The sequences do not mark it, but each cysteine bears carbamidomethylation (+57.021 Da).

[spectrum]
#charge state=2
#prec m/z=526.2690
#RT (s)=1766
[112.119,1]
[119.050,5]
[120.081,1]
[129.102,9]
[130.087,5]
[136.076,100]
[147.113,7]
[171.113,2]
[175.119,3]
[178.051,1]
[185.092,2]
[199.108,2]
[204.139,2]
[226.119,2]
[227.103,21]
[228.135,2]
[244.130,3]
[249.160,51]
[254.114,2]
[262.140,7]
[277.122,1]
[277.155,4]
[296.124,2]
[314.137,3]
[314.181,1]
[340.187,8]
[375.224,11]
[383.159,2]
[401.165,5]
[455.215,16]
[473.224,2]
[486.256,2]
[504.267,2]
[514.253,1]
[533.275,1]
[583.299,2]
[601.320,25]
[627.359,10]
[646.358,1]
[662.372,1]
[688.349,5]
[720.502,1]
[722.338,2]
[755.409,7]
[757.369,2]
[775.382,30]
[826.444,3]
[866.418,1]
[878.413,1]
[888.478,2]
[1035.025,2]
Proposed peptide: YISSPELDK
Match confidence: secure, 99%
Other contenders: none
Modified residues: none
Calculated mass: 1050.5233 Da
Error: +0.1 ppm
Explained intensity: 84%
Cleavages seen: 7 of 8
From protein: Rhodanese domain-containing protein (TPE_1769, S6A0L5)
Neutral mass: 1050.523 Da
Order not fixed by the main ion series: Y1-I2
Annotation: 147.113 is y1+, 262.140 is y2+, 375.224 is y3+, 504.267 is y4+, 601.320 is y5+, 688.349 is y6+, 775.382 is y7+, 277.155 is b2+, 129.102 is y1-H2O+, 130.087 is y1-NH3+, 244.130 is y2-H2O+, 486.256 is y4-H2O+, 757.369 is y7-H2O+, 249.160 is a2+, 185.092 is internal SP, 199.108 is internal PE-CO, 227.103 is internal PE, 296.124 is internal SPE-H2O, 314.137 is internal SPE, 340.187 is internal PEL, 401.165 is internal SSPE, 455.215 is internal PELD, 136.076 is imm. Y

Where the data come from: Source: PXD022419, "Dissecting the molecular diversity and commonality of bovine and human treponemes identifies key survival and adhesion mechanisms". Experimental condition: organism: Treponema pedis; material: cell pellet. Proteolysis: trypsin. Data acquired on Q Exactive.